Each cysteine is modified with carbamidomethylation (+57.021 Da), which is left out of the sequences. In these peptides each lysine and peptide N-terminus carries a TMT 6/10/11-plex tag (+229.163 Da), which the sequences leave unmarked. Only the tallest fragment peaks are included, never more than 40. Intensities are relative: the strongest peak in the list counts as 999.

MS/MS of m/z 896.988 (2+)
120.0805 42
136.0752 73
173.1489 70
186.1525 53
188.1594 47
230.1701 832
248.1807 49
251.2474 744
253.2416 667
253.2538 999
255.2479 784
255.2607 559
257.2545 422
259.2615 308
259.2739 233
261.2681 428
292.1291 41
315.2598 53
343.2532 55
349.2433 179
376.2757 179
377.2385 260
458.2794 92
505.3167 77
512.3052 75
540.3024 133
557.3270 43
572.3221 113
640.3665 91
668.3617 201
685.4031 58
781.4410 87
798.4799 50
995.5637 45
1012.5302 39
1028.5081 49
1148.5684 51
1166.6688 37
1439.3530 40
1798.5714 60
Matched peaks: 376.2757 y(1), 505.3167 y(2), 1012.5302 y(6), 377.2385 b(1), 540.3024 b(2), 668.3617 b(3), 781.4410 b(4), 1028.5081 b(6), 349.2433 a(1), 512.3052 a(2), 640.3665 a(3), 120.0805 immonium F, 136.0752 immonium Y, 230.1701 whole tag
Best hit: FYQLSCFIEK
Match confidence: confident
PTMs: only the fixed ones | Formula: C79[13C]8H131N15[15N]2O21S | Monoisotopic mass: 1791.9635 Da | Share of listed intensity explained: 28% | Bond coverage: 7 of 9 | Precursor neutral mass: 1791.961 Da | Order taken from the database: S5-C6, F7-I8

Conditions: Organism of origin: Mytilus galloprovincialis. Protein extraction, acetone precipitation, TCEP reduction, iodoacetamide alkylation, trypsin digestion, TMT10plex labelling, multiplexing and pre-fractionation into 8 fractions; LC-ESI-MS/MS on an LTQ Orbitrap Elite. Recorded for this sample: material: oocytes; multiplexed conditions: seawater control, DMSO 1.5 M, ethylene glycol 1.5 M, each cryoprotectant with flash freezing or monitored slow freezing; fraction: 7. The protease here was trypsin. Mass spectrometer used: LTQ Orbitrap Elite.